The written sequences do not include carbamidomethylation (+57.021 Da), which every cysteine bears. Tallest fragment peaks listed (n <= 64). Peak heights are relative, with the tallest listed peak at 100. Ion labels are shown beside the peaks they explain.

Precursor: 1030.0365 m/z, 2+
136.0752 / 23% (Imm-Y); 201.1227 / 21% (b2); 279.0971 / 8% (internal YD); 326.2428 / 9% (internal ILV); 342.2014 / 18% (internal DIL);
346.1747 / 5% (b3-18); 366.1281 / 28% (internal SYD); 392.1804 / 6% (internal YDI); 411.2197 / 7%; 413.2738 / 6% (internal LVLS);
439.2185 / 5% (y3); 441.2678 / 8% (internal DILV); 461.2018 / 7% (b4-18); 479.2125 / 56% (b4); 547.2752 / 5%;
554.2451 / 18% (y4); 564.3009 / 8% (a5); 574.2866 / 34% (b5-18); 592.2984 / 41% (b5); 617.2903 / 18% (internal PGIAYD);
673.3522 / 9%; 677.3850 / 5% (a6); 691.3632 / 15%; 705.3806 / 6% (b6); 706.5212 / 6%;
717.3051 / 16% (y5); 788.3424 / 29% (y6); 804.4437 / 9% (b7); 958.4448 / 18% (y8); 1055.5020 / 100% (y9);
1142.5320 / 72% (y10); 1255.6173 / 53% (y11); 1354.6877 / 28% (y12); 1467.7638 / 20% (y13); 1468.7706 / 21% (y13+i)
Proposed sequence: ISYDILVLSPGIAYDYEK
Confidence: tentative
Other candidates: LSYDILVLSPGIAYDYEK (tentative)
Leucine and isoleucine cannot be told apart here.
Precursor neutral mass: 2058.058 Da

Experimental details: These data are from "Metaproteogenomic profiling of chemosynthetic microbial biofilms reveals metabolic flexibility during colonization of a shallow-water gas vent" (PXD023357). Sample details: organism: microbial mat metagenome (Epsilon- and Gammaproteobacteria); material: filamentous microbial biofilm; setting: shallow-water marine gas vent, about 3 m depth; extract: total protein, Laemmli buffer and urea, in-gel trypsin digest; method: label-free nanoLC-MS/MS, C18, Q Exactive HF, data-dependent acquisition. Proteolysis was carried out with trypsin.